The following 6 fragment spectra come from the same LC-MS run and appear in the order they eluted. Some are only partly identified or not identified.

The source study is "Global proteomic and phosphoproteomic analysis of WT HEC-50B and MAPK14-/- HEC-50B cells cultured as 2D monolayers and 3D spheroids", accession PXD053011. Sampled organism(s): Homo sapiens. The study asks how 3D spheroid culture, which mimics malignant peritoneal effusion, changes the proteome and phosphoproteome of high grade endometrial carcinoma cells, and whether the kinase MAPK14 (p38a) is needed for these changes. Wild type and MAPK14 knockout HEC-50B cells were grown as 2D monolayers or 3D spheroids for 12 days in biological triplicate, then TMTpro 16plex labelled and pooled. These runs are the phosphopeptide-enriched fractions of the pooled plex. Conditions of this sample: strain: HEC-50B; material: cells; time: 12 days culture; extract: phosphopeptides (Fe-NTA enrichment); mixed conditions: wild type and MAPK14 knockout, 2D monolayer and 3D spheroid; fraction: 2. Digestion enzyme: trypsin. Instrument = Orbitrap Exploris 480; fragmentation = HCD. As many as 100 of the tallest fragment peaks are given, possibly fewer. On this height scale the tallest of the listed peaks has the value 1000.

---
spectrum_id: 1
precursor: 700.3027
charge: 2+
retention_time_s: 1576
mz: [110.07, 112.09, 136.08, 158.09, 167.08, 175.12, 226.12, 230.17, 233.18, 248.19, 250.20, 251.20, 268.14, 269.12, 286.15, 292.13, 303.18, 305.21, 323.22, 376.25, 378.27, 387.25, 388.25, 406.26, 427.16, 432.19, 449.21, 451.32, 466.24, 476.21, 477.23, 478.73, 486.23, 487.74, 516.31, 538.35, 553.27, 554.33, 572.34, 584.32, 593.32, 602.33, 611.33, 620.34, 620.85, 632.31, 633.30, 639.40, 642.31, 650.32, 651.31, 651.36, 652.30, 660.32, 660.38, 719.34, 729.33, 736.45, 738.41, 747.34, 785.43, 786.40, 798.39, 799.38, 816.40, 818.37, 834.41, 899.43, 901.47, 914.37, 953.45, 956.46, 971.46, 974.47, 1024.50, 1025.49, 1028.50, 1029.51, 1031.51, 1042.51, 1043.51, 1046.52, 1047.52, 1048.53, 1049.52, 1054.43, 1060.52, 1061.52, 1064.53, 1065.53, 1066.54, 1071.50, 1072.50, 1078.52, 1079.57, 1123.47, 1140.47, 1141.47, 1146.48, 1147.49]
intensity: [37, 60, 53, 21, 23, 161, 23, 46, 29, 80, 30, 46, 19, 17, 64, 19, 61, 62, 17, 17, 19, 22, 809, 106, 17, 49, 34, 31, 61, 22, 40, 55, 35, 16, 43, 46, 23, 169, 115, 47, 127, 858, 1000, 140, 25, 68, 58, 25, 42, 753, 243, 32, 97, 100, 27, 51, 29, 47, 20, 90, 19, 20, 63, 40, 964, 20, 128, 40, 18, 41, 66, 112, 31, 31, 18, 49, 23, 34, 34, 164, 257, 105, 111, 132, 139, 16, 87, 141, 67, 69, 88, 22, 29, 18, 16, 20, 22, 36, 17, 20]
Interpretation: [TMTpro]-T[Phospho]PS[Phospho]PSYQR
Confidence: 99%
Mods: a TMTpro tag on the N-terminus, phosphorylation on T1 and phosphorylation on S3
Monoisotopic mass: 1398.5907 Da
Precursor error: +0.1 ppm
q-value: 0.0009
Neutral mass: 1398.591 Da
Ion assignments:
y1	175.12
y2	303.18
y3	466.24
y4	553.27
y5	650.32
y7	914.37
b1	486.23
y1-NH3	158.09
y2-NH3	286.15
y3-NH3	449.21
y5-H2O	632.31
y5-NH3	633.30
y6-H3PO4	719.34
y7-H3PO4	816.40
b3-H3PO4	652.30
precursor-H3PO4^2+	651.31
int PSYQ	476.21
imm R-NH3	112.09
imm Y	136.08
whole tag	305.21

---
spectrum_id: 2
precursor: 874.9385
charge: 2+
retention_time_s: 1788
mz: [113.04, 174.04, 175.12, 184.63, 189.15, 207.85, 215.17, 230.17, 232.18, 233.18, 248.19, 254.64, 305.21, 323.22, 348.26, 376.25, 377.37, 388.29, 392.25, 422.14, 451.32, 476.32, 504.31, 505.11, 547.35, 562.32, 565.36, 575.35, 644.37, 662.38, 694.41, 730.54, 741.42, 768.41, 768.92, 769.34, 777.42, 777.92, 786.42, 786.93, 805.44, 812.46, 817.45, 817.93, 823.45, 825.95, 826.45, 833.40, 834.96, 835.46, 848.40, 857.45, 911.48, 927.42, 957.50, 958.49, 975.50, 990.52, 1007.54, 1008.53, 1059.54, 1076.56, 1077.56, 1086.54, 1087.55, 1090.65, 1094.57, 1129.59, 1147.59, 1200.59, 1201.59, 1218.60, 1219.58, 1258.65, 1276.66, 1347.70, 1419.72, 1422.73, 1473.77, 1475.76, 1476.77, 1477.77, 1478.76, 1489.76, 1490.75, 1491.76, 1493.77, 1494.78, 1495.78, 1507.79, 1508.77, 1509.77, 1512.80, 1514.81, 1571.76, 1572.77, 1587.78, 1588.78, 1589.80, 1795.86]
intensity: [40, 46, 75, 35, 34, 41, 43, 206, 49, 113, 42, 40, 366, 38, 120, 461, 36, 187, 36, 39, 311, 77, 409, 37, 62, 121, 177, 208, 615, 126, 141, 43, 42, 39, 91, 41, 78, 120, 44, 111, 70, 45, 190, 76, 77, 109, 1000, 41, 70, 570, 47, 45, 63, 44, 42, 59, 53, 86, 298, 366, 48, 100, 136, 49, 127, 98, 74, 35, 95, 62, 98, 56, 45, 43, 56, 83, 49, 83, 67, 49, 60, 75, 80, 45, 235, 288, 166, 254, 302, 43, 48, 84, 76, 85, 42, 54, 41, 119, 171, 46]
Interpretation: [TMTpro]-AQAS[Phospho]PSEENK[TMTpro]
Confidence: 90%
Alternative assignments: [TMTpro]-AQASPS[Phospho]EENK[TMTpro] [5%]
The site of the modification is ambiguous.
Mods: a TMTpro tag on the N-terminus, phosphorylation on S4 and a TMTpro tag on K10
Monoisotopic mass: 1747.8639 Da
Precursor error: -0.8 ppm
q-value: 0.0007
Neutral mass: 1747.862 Da
Ion assignments (best match):
y1	451.32
y2	565.36
y3	694.41
y4	823.45
y6	1007.54
b1	376.25
b2	504.31
b3	575.35
y4-H2O	805.44
y7-H3PO4	1076.56
y8-H3PO4	1147.59
b4-H3PO4	644.37
b5-H3PO4	741.42
b7-H3PO4	957.50
b8-H3PO4	1086.54
b9-H3PO4	1200.59
a1	348.26
a2	476.32
a3	547.35
precursor-H3PO4^2+	825.95
whole tag	305.21
y6 M+1	1008.53

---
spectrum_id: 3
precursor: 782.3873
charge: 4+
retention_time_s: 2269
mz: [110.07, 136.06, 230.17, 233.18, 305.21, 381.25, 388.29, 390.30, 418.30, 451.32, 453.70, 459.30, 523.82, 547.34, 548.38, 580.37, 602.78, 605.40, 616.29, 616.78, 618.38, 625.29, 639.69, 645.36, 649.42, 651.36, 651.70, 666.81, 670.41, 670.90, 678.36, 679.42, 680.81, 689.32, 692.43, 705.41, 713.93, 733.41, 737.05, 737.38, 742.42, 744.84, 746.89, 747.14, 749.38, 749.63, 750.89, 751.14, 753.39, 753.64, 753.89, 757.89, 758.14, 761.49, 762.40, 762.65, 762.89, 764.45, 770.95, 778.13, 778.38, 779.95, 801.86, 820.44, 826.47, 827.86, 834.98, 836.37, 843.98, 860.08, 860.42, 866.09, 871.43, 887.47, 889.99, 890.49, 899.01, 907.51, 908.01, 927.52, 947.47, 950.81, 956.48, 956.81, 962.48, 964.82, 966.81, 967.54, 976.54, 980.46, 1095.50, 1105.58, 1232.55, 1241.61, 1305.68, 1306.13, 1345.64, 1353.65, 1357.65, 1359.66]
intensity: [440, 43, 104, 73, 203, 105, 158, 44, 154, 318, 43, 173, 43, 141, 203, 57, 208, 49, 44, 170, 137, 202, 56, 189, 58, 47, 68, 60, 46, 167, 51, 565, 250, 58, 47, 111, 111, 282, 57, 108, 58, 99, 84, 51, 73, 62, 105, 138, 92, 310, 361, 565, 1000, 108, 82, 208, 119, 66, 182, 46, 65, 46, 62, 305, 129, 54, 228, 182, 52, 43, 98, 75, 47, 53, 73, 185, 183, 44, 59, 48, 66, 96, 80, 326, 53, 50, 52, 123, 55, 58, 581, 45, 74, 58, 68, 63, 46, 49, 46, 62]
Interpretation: [TMTpro]-LEASDC[Carbamidomethyl]DHQQNS[Phospho]PTLERPGRK[TMTpro]
Confidence: 98%
Mods: a TMTpro tag on the N-terminus, carbamidomethylation on C6, phosphorylation on S12 and a TMTpro tag on K21
Monoisotopic mass: 3125.5211 Da
Precursor error: -0.3 ppm
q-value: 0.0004
Neutral mass: 3125.520 Da
Ion assignments:
y1	451.32
y4	761.49
y4^2+	381.25
y5^2+	459.30
y6^2+	523.82
y7^2+	580.37
y9^2+	679.42
b1	418.30
b2	547.34
b3	618.38
b4	705.41
b5	820.44
b6	980.46
b7	1095.50
b8	1232.55
b8^2+	616.78
b9^2+	680.81
b10^2+	744.84
b11^2+	801.86
y9-H2O^2+	670.41
y9-NH3^2+	670.90
y10-H3PO4^2+	713.93
y11-H3PO4^2+	770.95
y12-H3PO4^2+	834.98
y13-H3PO4^2+	899.01
y14-H3PO4^2+	967.54
y19-H3PO4^2+	1241.61
y20-H3PO4^2+	1306.13
b12-H3PO4^2+	836.37
a1	390.30
precursor-H3PO4^4+	757.89
precursor-NH3^4+	778.13
imm H	110.07
whole tag	305.21
precursor-H3PO4^4+ M+1	758.14
precursor-NH3^4+ M+1	778.38

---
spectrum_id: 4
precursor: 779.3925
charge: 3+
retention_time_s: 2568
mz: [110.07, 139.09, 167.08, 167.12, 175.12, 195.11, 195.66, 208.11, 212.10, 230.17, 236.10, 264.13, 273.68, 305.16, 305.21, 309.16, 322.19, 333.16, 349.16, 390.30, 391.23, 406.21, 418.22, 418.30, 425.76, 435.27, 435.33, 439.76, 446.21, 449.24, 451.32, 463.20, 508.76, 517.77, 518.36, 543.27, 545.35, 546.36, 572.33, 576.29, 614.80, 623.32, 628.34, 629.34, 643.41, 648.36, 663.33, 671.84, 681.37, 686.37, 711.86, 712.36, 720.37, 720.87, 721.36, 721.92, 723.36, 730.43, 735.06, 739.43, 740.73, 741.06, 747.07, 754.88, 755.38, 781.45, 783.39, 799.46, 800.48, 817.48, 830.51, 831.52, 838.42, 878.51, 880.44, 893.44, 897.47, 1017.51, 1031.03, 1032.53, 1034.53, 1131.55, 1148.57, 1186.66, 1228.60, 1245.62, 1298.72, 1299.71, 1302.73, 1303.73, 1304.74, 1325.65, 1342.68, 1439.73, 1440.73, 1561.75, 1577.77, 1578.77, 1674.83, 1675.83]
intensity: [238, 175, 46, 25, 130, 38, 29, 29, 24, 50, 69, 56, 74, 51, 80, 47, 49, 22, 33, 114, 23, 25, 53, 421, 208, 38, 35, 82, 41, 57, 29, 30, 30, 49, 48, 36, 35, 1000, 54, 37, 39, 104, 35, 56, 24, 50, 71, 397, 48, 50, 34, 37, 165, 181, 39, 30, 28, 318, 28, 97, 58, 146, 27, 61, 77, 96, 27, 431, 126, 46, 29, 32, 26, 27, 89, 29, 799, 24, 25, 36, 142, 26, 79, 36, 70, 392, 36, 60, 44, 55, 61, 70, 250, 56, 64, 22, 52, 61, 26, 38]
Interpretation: [TMTpro]-IQPSS[Phospho]PPPNHPNNHLFR
Confidence: 99%
Mods: a TMTpro tag on the N-terminus and phosphorylation on S5
Monoisotopic mass: 2335.1548 Da
Precursor error: +0.4 ppm
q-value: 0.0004
Neutral mass: 2335.156 Da
Ion assignments:
y1	175.12
y2	322.19
y3	435.27
y4	572.33
y5	686.37
y7	897.47
y7^2+	449.24
y8	1034.53
y8^2+	517.77
y9	1148.57
y10	1245.62
y10^2+	623.32
y11	1342.68
y11^2+	671.84
y12	1439.73
b1	418.30
b2	546.36
b3	643.41
y2-NH3	305.16
y6-NH3	783.39
y7-NH3	880.44
y8-NH3	1017.51
y9-NH3	1131.55
y10-NH3	1228.60
y10-NH3^2+	614.80
y11-NH3	1325.65
y11-NH3^2+	663.33
y12-NH3^2+	711.86
y13-H3PO4^2+	754.88
b5-H3PO4	799.46
a1	390.30
a2	518.36
int PP-CO	167.12
int PP	195.11
int PN	212.10
int PPN	309.16
int PNH	349.16
int PPPN	406.21
int PPNH	446.21
int NHPN	463.20
int PPPNH	543.27
int PNNHL	576.29
int PNNHLF	723.36
imm H	110.07
whole tag	305.21
y12-NH3^2+ M+1	712.36
y13-H3PO4^2+ M+1	755.38
y12 M+1	1440.73

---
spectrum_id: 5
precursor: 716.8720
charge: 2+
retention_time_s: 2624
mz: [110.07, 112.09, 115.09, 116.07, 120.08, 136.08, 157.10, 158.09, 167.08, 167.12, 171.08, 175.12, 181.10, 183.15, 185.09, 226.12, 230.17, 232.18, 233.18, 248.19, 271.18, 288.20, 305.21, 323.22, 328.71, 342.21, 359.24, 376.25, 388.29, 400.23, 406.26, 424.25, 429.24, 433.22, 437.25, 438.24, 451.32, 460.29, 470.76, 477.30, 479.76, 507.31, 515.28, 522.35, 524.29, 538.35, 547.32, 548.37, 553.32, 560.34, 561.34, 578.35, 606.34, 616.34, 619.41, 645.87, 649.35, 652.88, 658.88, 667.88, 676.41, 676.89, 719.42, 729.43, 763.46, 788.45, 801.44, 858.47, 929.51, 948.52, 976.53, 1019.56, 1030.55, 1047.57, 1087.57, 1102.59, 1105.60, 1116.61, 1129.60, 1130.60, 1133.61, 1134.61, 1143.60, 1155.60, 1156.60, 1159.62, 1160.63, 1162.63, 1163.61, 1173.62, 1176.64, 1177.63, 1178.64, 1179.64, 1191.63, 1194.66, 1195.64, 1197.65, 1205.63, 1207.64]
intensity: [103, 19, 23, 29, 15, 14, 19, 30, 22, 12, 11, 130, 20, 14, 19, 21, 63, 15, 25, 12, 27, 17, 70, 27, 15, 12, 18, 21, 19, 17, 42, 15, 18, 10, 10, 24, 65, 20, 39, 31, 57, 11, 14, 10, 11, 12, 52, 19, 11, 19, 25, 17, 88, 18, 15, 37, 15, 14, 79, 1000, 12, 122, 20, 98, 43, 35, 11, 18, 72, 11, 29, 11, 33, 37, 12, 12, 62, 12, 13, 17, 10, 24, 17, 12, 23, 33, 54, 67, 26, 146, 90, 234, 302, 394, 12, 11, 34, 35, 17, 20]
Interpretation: [TMTpro]-TAEIS[Phospho]STALR
Confidence: 98%
Mods: a TMTpro tag on the N-terminus and phosphorylation on S5
Monoisotopic mass: 1431.7295 Da
Precursor error: -0.0 ppm
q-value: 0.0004
Neutral mass: 1431.729 Da
Ion assignments:
y1	175.12
y2	288.20
y3	359.24
y4	460.29
y5	547.32
b1	406.26
b2	477.30
b3	606.34
b4	719.42
y1-NH3	158.09
y2-NH3	271.18
y3-NH3	342.21
y6-H3PO4	616.34
y7-H3PO4	729.43
y8-H3PO4	858.47
y9-H3PO4	929.51
b5-H3PO4	788.45
b7-H3PO4	976.53
b8-H3PO4	1047.57
a3	578.35
precursor-H3PO4^2+	667.88
imm R-NH3	112.09
whole tag	305.21

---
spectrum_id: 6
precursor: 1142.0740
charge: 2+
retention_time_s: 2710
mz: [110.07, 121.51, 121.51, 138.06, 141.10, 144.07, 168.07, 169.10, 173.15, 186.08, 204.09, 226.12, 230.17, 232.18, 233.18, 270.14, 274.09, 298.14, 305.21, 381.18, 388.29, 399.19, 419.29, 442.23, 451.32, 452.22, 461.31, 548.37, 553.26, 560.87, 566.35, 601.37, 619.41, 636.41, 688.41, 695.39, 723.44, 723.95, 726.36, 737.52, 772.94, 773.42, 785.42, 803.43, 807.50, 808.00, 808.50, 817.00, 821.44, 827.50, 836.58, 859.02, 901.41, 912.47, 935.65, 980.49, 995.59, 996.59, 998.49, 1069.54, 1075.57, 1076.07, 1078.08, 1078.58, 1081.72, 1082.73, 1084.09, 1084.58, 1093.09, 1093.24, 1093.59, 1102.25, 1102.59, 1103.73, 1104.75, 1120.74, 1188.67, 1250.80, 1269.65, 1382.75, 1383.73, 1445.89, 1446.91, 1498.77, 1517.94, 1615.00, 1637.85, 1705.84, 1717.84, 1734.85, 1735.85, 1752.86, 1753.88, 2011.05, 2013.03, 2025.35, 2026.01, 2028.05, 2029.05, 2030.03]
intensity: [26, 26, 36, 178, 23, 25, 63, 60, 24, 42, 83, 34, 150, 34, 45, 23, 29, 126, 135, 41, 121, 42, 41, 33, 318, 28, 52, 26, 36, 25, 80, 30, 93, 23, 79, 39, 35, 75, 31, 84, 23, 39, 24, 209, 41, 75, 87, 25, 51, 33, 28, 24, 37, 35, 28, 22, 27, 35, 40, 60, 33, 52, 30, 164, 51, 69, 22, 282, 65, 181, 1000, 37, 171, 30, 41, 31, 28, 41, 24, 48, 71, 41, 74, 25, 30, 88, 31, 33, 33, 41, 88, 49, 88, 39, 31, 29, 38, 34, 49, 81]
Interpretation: [TMTpro]-RASS[Phospho]DLSIASSEEDK[TMTpro]
Confidence: 50%
Alternative assignments: [TMTpro]-RAS[Phospho]SDLSIASSEEDK[TMTpro] [45%]
The site of the modification is ambiguous.
Neutral mass: 2282.133 Da
Ion assignments (best match):
y1	451.32
y2	566.35
y3	695.39
y6	998.49
y7	1069.54
y9	1269.65
y10	1382.75
b1	461.31
b5	901.41
y6-H2O	980.49
b3-H2O	601.37
b4-H3PO4	688.41
b5-H3PO4	803.43
b14-H3PO4	1734.85
precursor-H3PO4^2+	1093.09
whole tag	305.21